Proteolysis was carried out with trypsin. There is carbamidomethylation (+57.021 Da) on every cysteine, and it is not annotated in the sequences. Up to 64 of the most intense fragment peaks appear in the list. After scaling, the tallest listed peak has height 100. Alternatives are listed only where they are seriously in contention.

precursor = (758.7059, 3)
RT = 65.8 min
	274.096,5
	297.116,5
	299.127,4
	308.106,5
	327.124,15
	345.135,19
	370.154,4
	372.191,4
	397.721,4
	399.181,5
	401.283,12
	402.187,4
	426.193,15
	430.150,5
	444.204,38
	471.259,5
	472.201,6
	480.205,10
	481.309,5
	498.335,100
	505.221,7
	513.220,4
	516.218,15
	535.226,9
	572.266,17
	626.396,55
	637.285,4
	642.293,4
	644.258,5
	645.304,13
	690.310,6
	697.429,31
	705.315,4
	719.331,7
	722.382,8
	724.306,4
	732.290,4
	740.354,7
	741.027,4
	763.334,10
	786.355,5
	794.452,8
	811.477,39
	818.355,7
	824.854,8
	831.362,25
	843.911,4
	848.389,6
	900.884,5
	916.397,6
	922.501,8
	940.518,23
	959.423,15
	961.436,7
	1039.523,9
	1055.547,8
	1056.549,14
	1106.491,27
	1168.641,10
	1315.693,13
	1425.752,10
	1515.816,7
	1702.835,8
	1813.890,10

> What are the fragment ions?
401.283 y(3) +IIR; 498.335 y(4) +P; 626.396 y(5) +Q; 697.429 y(6) +A; 811.477 y(7) +N; 940.518 y(8) +E; 1055.547 y(9) +D; 1168.641 y(10) +L; 1315.693 y(11) +F; 722.382 y(12)++ +Q; 1702.835 y(14) +CV; 345.135 b(4); 444.204 b(5) +V; 572.266 b(6) +Q; 732.290 b(7) +C; 831.362 b(8) +V; 959.423 b(9) +Q; 1106.491 b(10) +F; 481.309 y(4)-NH3; 794.452 y(7)-NH3; 922.501 y(8)-H2O; 1425.752 y(12)-H2O; 1813.890 y(15)-NH3; 327.124 b(4)-H2O; 426.193 b(5)-H2O; 472.201 LDEN internal; 516.218 QCVQ internal

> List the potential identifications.
ADSAVQCVQFLDENAQPIIR - 99%

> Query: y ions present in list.
y3, y4, y5, y6, y7, y8, y9, y10, y11, y12 and y14.

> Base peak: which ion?
The ion at m/z 498.335 is y(4), corresponding to the last 4 residues (PIIR), charge 1+.

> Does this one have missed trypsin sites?
The peptide contains none.

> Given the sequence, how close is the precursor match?
The m/z should be 758.7110 in theory, so the error is -6.7 ppm.